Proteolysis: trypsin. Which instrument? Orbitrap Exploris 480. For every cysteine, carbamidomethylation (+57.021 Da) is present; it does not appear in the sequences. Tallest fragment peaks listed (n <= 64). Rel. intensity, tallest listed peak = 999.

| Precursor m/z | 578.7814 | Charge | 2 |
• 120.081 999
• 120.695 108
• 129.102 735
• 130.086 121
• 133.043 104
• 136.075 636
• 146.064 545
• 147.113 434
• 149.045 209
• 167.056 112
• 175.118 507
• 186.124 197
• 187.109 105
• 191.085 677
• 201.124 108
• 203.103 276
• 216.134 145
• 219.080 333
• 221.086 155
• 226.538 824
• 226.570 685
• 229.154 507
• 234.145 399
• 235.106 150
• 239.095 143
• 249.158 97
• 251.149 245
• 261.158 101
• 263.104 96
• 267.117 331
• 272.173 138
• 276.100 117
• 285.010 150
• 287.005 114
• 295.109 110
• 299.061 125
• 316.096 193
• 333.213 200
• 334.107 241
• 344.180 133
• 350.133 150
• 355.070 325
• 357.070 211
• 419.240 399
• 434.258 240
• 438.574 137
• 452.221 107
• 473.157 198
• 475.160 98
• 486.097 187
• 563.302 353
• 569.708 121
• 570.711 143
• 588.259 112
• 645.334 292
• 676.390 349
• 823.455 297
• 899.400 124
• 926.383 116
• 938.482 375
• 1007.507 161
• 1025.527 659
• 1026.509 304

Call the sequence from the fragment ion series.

The precursor has m/z 578.7814 and charge 2+, which gives a neutral mass of 1155.548 Da.

The y ions, taken from the C-terminus, build up from water plus a proton (19.018):
y1 147.113: +128.095 = K
y2 234.145: +87.032 = S
y3 333.213: +99.068 = V
y4 434.258: +101.045 = T
y5 563.302: +129.044 = E
y6 676.390: +113.088 = L/I
y7 823.455: +147.065 = F
y8 938.482: +115.027 = D
Gap from the last y ion to MH+: 218.07 = a gap that may be A + M(+15.99), or M + S (this step gives no order)

Start at 1.007 (a proton) and follow the b series from the N-terminus:
b2 219.080: +218.073 = a gap that may be A + M(+15.99), or M + S (this step gives no order)
b3 334.107: +115.027 = D

The steps fix [gap 218.073]DFLETVSK, where a mass stands for residues that they leave open. Any L could be I.

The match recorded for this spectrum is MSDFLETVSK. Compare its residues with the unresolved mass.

MS weighs 218.073, for the gap of 218.073.
The whole peptide comes to 1155.548 Da, against 1155.548 measured.

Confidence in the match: 99%
Fragment assignments: 120.08 -> immonium F; 129.10 -> y1-H2O; 130.09 -> y1-NH3; 147.11 -> y1; 191.09 -> a2; 216.13 -> y2-H2O; 219.08 -> b2; 234.15 -> y2; 316.10 -> b3-H2O; 333.21 -> y3; 334.11 -> b3; 344.18 -> int. LET; 350.13 -> int. SDF; 434.26 -> y4; 563.30 -> y5; 676.39 -> y6; 823.46 -> y7; 938.48 -> y8; 1007.51 -> y9-H2O